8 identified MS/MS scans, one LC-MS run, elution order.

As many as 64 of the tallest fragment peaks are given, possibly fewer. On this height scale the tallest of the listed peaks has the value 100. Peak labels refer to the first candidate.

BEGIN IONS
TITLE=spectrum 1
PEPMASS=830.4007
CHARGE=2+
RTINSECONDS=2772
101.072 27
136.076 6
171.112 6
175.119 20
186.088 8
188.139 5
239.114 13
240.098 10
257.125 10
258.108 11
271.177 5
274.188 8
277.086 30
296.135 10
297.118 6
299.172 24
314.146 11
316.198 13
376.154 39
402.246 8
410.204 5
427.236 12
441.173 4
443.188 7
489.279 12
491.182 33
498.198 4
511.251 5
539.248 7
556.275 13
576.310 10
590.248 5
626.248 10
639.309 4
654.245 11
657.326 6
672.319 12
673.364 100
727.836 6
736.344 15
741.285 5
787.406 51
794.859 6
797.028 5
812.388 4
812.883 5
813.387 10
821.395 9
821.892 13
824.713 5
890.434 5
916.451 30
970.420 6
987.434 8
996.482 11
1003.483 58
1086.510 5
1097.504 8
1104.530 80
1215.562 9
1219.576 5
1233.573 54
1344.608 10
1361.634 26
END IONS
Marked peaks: 175.12 y1 +R; 274.19 y2 +V; 402.25 y3 +Q; 489.28 y4 +S; 576.31 y5 +S; 673.36 y6 +P; 787.41 y7 +N; 916.45 y8 +E; 1003.48 y9 +S; 1104.53 y10 +T; 1233.57 y11 +E; 1361.63 y12 +Q; 171.11 b2 +LG; 299.17 b3 +Q; 556.28 b5 +QE; 657.33 b6 +T; 987.43 b9 +SEN; 1086.51 y10-H2O; 1215.56 y11-H2O; 1344.61 y12-NH3; 672.32 y12-H2O++; 736.34 y13-H2O++; 410.20 b4-NH3; 539.25 b5-NH3; 639.31 b6-H2O; 970.42 b9-NH3; 271.18 a3; 821.40 prec-H2O++; 821.89 prec-NH3++; 186.09 internal GQ; 240.10 internal QE-H2O; 257.13 internal QQ; 258.11 internal QE; 314.15 internal GQQ; 443.19 internal GQQE; 101.07 imm Q
Top candidate: LGQQETSENPSSQVR
P(correct): 0.99

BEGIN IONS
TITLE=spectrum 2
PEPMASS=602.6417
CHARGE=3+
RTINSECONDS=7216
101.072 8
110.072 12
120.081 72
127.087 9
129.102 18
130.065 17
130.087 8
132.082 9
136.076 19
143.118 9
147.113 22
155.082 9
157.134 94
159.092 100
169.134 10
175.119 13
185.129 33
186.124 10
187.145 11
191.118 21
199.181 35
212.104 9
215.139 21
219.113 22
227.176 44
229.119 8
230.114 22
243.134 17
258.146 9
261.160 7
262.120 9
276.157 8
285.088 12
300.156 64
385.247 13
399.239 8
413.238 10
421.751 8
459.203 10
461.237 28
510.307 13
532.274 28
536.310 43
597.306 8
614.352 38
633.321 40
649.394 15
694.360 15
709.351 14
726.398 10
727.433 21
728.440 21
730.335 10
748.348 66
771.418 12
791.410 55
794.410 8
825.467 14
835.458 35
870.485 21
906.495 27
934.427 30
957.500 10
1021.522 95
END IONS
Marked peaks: 147.11 y1 +K; 957.50 y9; 709.35 y13++; 794.41 y15++ +AV; 219.11 b2 +FA; 129.10 y1-H2O; 130.09 y1-NH3; 215.14 y4-NH3++; 191.12 a2; 110.07 imm H; 120.08 imm F
Top candidate: FAAVMESIHDASTVTVK
P(correct): 0.90

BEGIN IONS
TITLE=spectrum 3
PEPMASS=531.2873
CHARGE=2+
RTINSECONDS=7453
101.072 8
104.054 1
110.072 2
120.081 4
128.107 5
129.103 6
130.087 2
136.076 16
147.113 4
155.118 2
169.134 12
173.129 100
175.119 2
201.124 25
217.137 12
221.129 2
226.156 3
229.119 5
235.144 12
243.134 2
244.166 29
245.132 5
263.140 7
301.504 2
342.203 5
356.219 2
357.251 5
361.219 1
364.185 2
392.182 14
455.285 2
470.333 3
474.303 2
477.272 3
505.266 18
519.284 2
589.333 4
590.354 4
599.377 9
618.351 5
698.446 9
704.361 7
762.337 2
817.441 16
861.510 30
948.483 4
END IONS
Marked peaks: 175.12 y1 +R; 361.22 y3 +VS; 474.30 y4 +I; 589.33 y5 +D; 704.36 y6 +D; 817.44 y7 +L; 948.48 y8 +M; 245.13 b2 +LM; 217.14 a2; 104.05 imm M
Top candidate: LMLDDIVSR
P(correct): 0.90

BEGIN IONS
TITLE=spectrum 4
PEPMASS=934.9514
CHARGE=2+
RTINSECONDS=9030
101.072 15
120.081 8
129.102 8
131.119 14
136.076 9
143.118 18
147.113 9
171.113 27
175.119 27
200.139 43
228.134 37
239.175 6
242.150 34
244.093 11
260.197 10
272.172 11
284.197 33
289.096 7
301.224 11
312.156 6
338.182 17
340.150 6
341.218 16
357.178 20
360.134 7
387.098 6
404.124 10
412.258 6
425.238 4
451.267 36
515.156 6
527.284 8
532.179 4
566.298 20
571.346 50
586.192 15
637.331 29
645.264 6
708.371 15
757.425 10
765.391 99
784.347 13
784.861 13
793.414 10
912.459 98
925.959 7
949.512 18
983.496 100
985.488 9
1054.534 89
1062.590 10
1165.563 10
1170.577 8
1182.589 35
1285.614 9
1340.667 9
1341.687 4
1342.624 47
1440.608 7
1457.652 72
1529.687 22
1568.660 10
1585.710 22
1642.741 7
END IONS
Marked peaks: 175.12 y1 +R; 338.18 y2 +Y; 451.27 y3 +L; 566.30 y4 +D; 637.33 y5 +A; 708.37 y6 +A; 765.39 y7 +G; 912.46 y8 +F; 983.50 y9 +A; 1054.53 y10 +A; 1182.59 y11 +Q; 1342.62 y12 +C(cam); 1457.65 y13 +D; 1585.71 y14 +Q; 171.11 b2 +GL; 284.20 b3 +L; 412.26 b4 +Q; 527.28 b5 +D; 1165.56 y11-NH3; 784.35 y14-H2O++; 1285.61 b13-H2O; 143.12 a2; 242.15 internal LQ; 244.09 internal QD; 289.10 internal C(cam)Q; 357.18 internal LQD; 360.13 internal C(cam)QA; 404.12 internal QDC(cam); 101.07 imm Q; 120.08 imm F; 136.08 imm Y
Top candidate: GLLQDC(cam)QAAFGAADLYR
P(correct): 0.99

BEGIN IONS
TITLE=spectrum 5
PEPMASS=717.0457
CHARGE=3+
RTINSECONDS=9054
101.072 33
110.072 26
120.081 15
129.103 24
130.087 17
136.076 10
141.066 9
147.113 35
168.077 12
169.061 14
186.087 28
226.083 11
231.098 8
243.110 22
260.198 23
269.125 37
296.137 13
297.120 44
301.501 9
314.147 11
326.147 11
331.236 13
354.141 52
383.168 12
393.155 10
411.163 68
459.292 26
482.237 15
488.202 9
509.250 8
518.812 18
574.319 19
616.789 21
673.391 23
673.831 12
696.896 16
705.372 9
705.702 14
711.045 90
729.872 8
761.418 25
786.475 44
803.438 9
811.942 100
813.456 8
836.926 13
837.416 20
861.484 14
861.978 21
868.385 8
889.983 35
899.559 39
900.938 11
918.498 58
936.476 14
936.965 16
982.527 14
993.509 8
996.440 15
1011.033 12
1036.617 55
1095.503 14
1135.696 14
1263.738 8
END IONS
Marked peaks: 147.11 y1 +K; 260.20 y2 +L; 331.24 y3 +A; 459.29 y4 +Q; 574.32 y5 +D; 673.39 y6 +V; 786.48 y7 +I; 899.56 y8 +L; 1036.62 y9 +H; 518.81 y9++; 1135.70 y10 +V; 1263.74 y11 +Q; 696.90 y12++ +E; 761.42 y13++ +E; 811.94 y14++ +T; 861.48 y15++ +V; 889.98 y16++ +G; 918.50 y17++ +G; 982.53 y19++ +GA; 1011.03 y20++ +G; 186.09 b2 +QG; 243.11 b3 +G; 314.15 b4 +A; 129.10 y1-H2O; 130.09 y1-NH3; 803.44 y14-NH3++; 168.08 b2-H2O; 169.06 b2-NH3; 226.08 b3-NH3; 296.14 b4-H2O; 297.12 b4-NH3; 354.14 b5-NH3; 411.16 b6-NH3; 509.25 b7-H2O; 868.39 b10-H2O; 996.44 b11-H2O; 1095.50 b12-H2O; 616.79 b13-H2O++; 673.83 b14-NH3++; 729.87 b15-H2O++; 836.93 b17-H2O++; 837.42 b17-NH3++; 900.94 b18-H2O++; 936.48 b19-H2O++; 936.97 b19-NH3++; 993.51 b20-NH3++; 101.07 a1; 711.05 prec-H2O+++; 231.10 internal TE; 488.20 internal TEEQ; 110.07 imm H; 861.98 y15++ M+1
Top candidate: QGGAGGVTEEQVHLIVDQALK
P(correct): 0.99

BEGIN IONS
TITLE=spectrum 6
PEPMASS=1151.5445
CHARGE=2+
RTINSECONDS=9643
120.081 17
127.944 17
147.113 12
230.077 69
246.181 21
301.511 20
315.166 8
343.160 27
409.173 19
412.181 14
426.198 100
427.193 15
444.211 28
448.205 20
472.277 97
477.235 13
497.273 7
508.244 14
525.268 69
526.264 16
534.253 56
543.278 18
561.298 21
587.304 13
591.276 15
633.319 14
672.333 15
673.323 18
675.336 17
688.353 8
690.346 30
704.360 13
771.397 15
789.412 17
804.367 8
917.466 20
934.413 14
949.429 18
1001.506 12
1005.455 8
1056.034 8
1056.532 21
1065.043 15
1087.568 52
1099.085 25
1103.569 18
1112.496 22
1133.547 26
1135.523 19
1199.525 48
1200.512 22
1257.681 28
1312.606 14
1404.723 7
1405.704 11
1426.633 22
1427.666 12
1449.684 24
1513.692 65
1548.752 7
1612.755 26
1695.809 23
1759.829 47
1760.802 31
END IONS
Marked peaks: 147.11 y1 +K; 246.18 y2 +V; 472.28 y4 +PE; 587.30 y5 +D; 688.35 y6 +T; 949.43 y8 +NM(ox); 1112.50 y9 +Y; 1199.53 y10 +S; 1312.61 y11 +L; 1513.69 y13 +SN; 1612.76 y14 +V; 1759.83 y15 +F; 230.08 b2 +DN; 343.16 b3 +I; 444.21 b4 +T; 543.28 b5 +V; 690.35 b6 +F; 789.41 b7 +V; 1103.57 b10 +SNL; 1135.52 y10-CH4SO; 1449.68 y13-CH4SO; 1548.75 y14-CH4SO; 426.20 b4-H2O; 525.27 b5-H2O; 672.33 b6-H2O; 673.32 b6-NH3; 771.40 b7-H2O; 315.17 a3; 120.08 imm F
Top candidate: DNITVFVSNLSYNM(ox)TDPEVK
P(correct): 0.99

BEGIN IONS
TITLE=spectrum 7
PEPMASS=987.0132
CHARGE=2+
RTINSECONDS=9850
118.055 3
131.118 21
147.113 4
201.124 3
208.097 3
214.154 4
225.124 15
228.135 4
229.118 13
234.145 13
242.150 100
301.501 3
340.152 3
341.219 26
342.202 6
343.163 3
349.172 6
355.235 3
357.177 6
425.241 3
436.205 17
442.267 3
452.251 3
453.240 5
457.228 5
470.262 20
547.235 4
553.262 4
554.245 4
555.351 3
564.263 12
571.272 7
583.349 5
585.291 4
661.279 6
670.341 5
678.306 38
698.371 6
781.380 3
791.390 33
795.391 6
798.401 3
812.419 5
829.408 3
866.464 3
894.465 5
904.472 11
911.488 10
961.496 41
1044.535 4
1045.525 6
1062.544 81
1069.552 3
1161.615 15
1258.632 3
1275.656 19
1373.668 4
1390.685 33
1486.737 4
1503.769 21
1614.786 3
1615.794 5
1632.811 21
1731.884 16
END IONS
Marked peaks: 147.11 y1 +K; 234.15 y2 +S; 349.17 y3 +D; 436.21 y4 +S; 564.26 y5 +Q; 678.31 y6 +N; 791.39 y7 +L; 904.47 y8 +L; 961.50 y9 +G; 1062.54 y10 +T; 1161.62 y11 +V; 1275.66 y12 +N; 1390.69 y13 +D; 1503.77 y14 +L; 1632.81 y15 +E; 1731.88 y16 +V; 242.15 b2 +LQ; 341.22 b3 +V; 470.26 b4 +E; 583.35 b5 +L; 698.37 b6 +D; 812.42 b7 +N; 911.49 b8 +V; 1069.55 b10 +TG; 547.24 y5-NH3; 661.28 y6-NH3; 1044.54 y10-H2O; 1045.53 y10-NH3; 1258.63 y12-NH3; 1373.67 y13-NH3; 1486.74 y14-NH3; 1614.79 y15-H2O; 1615.79 y15-NH3; 225.12 b2-NH3; 452.25 b4-H2O; 453.24 b4-NH3; 795.39 b7-NH3; 894.47 b8-NH3; 214.15 a2; 442.27 a4; 555.35 a5; 201.12 internal VT; 228.14 internal QV; 229.12 internal VE; 342.20 internal VEL; 343.16 internal LDN; 357.18 internal QVE; 457.23 internal VELD
Top candidate: LQVELDNVTGLLNQSDSK
P(correct): 0.99

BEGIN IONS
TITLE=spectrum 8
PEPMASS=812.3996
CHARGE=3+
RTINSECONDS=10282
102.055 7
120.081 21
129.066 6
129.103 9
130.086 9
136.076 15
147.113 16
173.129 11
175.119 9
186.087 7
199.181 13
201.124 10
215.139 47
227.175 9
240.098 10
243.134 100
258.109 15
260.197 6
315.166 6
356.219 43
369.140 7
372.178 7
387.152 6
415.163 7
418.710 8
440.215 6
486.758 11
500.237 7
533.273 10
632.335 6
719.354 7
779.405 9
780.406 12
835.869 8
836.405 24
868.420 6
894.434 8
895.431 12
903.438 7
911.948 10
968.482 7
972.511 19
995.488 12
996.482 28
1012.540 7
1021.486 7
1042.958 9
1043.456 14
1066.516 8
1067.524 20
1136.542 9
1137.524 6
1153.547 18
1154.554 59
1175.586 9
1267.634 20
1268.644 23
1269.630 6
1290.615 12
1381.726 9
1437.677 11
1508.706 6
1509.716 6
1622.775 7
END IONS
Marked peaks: 147.11 y1 +K; 260.20 y2 +I; 1012.54 y8; 1175.59 y9 +Y; 1290.62 y10 +D; 1437.68 y11 +F; 719.35 y11++; 1508.71 y12 +A; 1622.78 y13 +N; 868.42 y14++ +I; 911.95 y15++ +S; 968.48 y16++ +L; 243.13 b2 +LE; 372.18 b3 +E; 500.24 b4 +Q; 129.10 y1-H2O; 130.09 y1-NH3; 995.49 y8-NH3; 903.44 y15-NH3++; 1136.54 b19-NH3++; 215.14 a2; 315.17 internal SIN; 369.14 internal EEQ-H2O; 387.15 internal EEQ; 102.06 imm E; 120.08 imm F; 136.08 imm Y; 1509.72 y12 M+1
Top candidate: LEEQLSINAFDYNC(cam)HLDLIK
P(correct): 0.99
Looks chimeric with: LELLSATDFVSEAAR (2+), giving 175.12 y1; 356.22 b3; 632.34 y6; 779.41 y7; 894.43 y8; 1066.52 y10; 1153.55 y11

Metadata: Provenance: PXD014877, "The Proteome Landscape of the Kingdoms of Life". Sample conditions: organism: Gallus gallus; fraction: high-pH fraction 7. The proteins had been digested by trypsin. Run on Q Exactive, fragmented with HCD.